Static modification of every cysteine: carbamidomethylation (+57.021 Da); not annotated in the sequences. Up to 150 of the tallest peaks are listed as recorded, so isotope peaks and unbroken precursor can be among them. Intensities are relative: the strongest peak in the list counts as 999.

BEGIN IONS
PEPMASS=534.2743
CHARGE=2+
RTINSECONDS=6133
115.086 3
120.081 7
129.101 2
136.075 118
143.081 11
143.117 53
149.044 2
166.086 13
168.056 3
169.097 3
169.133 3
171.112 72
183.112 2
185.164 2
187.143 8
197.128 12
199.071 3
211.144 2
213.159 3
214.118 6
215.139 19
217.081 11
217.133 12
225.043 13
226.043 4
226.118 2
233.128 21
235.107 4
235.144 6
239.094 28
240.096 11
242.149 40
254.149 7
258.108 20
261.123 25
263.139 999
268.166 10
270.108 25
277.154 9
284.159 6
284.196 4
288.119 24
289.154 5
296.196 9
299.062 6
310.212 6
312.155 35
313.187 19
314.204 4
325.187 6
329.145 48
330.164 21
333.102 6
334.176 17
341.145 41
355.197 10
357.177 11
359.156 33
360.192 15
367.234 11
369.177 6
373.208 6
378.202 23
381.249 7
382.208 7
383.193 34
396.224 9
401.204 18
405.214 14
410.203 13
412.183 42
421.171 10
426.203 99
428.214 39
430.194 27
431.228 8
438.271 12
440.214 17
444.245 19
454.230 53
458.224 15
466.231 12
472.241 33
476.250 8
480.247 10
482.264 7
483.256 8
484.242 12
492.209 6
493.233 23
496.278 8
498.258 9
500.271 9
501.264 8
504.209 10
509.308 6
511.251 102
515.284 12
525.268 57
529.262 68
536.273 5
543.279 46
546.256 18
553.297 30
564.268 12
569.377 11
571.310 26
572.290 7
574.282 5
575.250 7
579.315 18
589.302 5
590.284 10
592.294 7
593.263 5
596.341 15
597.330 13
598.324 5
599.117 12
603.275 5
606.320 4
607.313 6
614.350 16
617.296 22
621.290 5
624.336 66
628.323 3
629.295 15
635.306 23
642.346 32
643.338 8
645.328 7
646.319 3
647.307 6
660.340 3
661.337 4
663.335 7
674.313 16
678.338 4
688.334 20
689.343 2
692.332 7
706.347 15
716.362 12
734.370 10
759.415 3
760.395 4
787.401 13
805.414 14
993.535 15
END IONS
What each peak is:
| m/z | ion |
|---|---|
| 166.086 | y1 +F |
| 263.139 | y2 +P |
| 426.203 | y3 +Y |
| 171.112 | b2 +VA |
| 242.149 | b3 +A |
| 313.187 | b4 +A |
| 428.214 | b5 +D |
| 529.262 | b6 +T |
| 642.346 | b7 +I |
| 805.414 | b8 +Y |
| 410.203 | b5-H2O |
| 511.251 | b6-H2O |
| 624.336 | b7-H2O |
| 787.401 | b8-H2O |
| 143.117 | a2 |
| 501.264 | a6 |
| 614.350 | a7 |
| 525.268 | p-H2O++ |
| 115.086 | internal AA-CO |
| 143.081 | internal AA |
| 187.143 | internal TI-CO |
| 197.128 | internal TI-H2O |
| 199.071 | internal DT-H2O |
| 214.118 | internal AAA |
| 215.139 | internal TI |
| 217.081 | internal DT |
| 233.128 | internal YP-CO |
| 258.108 | internal AAD |
| 261.123 | internal YP |
| 270.108 | internal ADT-H2O |
| 277.154 | internal IY |
| 288.119 | internal ADT |
| 312.155 | internal DTI-H2O |
| 329.145 | internal AAAD |
| 330.164 | internal DTI |
| 359.156 | internal AADT |
| 360.192 | internal TIY-H2O |
| 378.202 | internal TIY |
| 401.204 | internal ADTI |
| 120.081 | imm. F |
| 136.075 | imm. Y |
Sequences that fit:
* VAAADTIYPF (confident, 99%)
Modified residues: none | Mass error: +0.5 ppm | Bond coverage: 8 of 9 | Stretches of unproven order: V1-A2

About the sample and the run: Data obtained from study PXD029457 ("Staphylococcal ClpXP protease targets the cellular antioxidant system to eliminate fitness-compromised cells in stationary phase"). This one is from Staphylococcus aureus. The study asks how Staphylococcus aureus maintains population fitness in stationary phase after growth with excess glucose, proposing that acetate-induced protein damage triggers ClpXP-dependent cell death by degrading antioxidant capacity. Proteomes of a clpP mutant and wild type were compared in stationary phase, with three biological replicates per group. Digestion enzyme: trypsin. For these measurements the instrument was Orbitrap Fusion Lumos.